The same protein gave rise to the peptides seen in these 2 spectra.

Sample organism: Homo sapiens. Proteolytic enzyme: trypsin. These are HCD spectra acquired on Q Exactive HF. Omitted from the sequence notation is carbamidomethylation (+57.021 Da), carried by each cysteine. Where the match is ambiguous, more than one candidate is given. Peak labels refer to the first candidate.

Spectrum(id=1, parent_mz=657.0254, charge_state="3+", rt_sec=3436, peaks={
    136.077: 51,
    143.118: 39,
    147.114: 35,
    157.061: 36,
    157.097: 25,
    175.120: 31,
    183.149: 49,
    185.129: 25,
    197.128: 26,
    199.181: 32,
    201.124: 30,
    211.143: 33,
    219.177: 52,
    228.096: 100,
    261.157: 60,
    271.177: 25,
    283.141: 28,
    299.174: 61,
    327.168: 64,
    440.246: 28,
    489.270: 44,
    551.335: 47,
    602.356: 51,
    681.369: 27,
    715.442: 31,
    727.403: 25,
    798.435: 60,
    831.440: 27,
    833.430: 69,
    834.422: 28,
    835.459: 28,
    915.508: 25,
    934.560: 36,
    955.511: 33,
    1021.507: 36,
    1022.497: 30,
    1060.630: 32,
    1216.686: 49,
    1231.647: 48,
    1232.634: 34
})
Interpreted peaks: y1 147.114 | b1 157.061 | b2 228.096 | y2 261.157 | a3 299.174 | b3 327.168 | b4 440.246 | y7 833.430 | b9 835.459 | y9 1021.507 | y11 1231.647
Ranking:
  [Formyl]-QAVLGAGLPISTPCTTINK [90%]

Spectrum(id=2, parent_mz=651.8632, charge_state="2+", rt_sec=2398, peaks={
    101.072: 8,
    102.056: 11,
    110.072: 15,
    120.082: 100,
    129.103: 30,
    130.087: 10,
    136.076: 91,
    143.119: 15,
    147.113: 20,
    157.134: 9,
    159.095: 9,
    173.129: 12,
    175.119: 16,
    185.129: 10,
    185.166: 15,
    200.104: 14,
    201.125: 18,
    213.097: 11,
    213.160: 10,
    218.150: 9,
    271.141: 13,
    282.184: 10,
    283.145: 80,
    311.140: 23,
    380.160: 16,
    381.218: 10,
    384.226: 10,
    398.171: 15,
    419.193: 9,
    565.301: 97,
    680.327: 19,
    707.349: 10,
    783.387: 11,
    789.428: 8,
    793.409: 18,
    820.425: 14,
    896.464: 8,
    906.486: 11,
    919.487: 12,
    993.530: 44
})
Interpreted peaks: a2 101.072 | y1-H2O 129.103 | y1-NH3 130.087 | y1 147.113 | b3 200.104 | y2-NH3 201.125 | y2 218.150 | b4 271.141 | b5 384.226 | y7 707.349 | y8 820.425 | y9 919.487
Ranking:
  GAAALVLMTADAAK [99%]

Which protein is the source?
Acetyl-CoA acetyltransferase, mitochondrial (ACAT1, P24752).

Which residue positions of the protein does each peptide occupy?
QAVLGAGLPISTPCTTINK (106-124), GAAALVLMTADAAK (289-302).

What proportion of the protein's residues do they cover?
33 of 427 amino acid residues (8%).